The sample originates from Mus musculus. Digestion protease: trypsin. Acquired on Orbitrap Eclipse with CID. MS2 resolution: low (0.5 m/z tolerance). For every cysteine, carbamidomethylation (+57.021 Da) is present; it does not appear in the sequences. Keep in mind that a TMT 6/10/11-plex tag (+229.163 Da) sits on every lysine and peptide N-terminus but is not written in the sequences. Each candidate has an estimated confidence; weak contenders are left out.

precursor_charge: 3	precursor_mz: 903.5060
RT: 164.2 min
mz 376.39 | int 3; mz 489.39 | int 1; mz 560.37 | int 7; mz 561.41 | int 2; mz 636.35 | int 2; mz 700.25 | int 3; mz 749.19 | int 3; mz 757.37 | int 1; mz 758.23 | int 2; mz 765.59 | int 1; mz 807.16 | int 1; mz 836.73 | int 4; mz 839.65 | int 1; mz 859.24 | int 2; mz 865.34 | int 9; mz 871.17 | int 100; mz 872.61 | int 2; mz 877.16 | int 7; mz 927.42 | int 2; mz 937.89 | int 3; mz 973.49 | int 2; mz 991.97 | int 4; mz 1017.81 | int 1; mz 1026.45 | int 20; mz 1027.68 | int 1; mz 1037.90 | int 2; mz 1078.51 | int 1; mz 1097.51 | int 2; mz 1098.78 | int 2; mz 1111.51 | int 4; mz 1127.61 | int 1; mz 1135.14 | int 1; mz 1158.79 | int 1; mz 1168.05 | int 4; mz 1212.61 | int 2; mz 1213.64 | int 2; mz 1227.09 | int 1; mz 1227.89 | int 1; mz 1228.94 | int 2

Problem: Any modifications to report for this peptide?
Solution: Yes (phosphorylation on S15).

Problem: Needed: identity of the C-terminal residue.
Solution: The residue is lysine (K).

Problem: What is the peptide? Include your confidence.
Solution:
  LLGLNELDDLLGKES[Phospho]PSK: 95%

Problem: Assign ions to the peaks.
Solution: y1+ = 376.39; y3+ = 560.37; y9++ = 749.19; b13++ = 927.42; b14++ = 991.97; b15-H3PO4++ = 1026.45; p-H3PO4+++ = 871.17; y3+ iso1 = 561.41

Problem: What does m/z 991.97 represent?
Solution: mz=991.97; ion=b14++; description=the first 14 residues (LLGLNELDDLLGKE), charge 2+

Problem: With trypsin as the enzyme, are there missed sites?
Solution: 1; cleavage was missed after K13.

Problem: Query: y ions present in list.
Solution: y1, y3 and y9.